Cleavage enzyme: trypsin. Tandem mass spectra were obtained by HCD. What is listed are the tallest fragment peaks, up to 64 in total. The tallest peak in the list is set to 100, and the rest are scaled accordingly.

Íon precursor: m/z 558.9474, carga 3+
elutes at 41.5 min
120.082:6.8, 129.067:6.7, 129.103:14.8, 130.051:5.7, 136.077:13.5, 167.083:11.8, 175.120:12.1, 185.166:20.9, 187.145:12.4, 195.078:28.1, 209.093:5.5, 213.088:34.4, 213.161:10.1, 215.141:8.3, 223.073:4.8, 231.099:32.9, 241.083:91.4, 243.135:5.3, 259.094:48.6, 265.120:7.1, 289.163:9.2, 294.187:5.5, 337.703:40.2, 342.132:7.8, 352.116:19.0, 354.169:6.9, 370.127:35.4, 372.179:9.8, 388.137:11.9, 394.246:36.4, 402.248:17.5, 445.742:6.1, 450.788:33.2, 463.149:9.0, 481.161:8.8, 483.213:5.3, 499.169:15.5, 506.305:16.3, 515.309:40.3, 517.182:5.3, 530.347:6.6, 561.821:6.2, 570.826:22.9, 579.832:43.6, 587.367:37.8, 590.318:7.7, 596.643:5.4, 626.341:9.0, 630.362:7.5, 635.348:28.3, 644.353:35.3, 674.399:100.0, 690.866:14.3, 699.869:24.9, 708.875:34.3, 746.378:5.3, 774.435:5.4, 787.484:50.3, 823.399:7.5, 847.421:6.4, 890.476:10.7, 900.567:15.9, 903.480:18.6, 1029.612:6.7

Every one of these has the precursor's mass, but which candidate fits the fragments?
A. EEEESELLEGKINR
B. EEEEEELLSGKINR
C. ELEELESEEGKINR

Pick B, EEEEEELLSGKINR. Matched b and y ions per candidate: 12 for A, 20 for B and 8 for C.

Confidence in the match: 99%
What each peak is:
m/z 175.120: y1
m/z 289.163: y2
m/z 402.248: y3
m/z 530.347: y4
m/z 587.367: y5
m/z 294.187: y5^2+
m/z 674.399: y6
m/z 337.703: y6^2+
m/z 787.484: y7
m/z 394.246: y7^2+
m/z 900.567: y8
m/z 450.788: y8^2+
m/z 1029.612: y9
m/z 515.309: y9^2+
m/z 579.832: y10^2+
m/z 644.353: y11^2+
m/z 708.875: y12^2+
m/z 259.094: b2
m/z 388.137: b3
m/z 517.182: b4
m/z 506.305: y9-18^2+
m/z 570.826: y10-18^2+
m/z 635.348: y11-18^2+
m/z 699.869: y12-18^2+
m/z 241.083: b2-18
m/z 370.127: b3-18
m/z 499.169: b4-18
m/z 231.099: a2
m/z 215.141: EL-28 internal
m/z 243.135: EL internal
m/z 354.169: EEL-18 internal
m/z 372.179: EEL internal